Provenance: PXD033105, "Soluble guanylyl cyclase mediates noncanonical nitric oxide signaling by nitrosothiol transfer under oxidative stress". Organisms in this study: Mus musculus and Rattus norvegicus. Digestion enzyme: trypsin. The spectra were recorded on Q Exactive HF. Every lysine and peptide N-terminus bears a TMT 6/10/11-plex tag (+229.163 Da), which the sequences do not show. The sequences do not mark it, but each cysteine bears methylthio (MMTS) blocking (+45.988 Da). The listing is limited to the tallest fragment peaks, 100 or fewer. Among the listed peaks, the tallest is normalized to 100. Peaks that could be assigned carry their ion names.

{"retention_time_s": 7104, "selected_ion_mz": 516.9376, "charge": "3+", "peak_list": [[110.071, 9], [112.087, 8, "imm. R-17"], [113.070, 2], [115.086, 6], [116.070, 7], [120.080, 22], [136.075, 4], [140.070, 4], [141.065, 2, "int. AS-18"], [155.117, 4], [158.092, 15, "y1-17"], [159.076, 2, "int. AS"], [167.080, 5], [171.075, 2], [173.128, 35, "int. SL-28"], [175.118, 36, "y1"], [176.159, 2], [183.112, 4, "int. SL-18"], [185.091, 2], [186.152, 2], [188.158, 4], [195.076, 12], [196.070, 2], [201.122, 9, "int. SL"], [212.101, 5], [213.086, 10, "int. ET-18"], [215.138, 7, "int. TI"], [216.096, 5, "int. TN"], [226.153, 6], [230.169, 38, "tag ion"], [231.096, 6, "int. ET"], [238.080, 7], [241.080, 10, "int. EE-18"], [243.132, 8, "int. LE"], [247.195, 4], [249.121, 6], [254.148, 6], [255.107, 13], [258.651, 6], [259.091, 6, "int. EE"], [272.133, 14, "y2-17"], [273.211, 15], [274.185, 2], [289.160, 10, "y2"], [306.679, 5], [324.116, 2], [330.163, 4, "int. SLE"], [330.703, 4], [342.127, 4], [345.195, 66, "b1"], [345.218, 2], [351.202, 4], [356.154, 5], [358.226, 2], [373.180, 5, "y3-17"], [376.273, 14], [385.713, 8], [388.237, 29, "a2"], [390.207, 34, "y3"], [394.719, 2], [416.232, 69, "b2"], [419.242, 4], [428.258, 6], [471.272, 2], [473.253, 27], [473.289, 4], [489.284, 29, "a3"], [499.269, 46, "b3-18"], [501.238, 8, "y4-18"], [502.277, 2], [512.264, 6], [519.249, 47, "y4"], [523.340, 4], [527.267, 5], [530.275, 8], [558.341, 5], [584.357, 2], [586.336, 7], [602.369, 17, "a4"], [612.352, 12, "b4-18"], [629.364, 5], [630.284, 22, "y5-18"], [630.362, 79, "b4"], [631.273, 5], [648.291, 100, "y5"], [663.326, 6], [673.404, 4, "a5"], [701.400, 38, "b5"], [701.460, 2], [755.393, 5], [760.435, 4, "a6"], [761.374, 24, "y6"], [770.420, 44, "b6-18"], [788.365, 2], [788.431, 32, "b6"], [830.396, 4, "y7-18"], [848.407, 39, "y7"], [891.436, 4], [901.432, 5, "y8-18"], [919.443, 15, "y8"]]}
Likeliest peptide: DATIASLEETNR
Confidence in the match: 99%
Mods: only the fixed ones; Molecular formula: C61[13C]4H110N17[15N]O25; Theoretical neutral mass: 1547.7994 Da; Precursor mass error: -5.4 ppm; Matched intensity: 76%; Order not fixed by the main ion series: T3-I4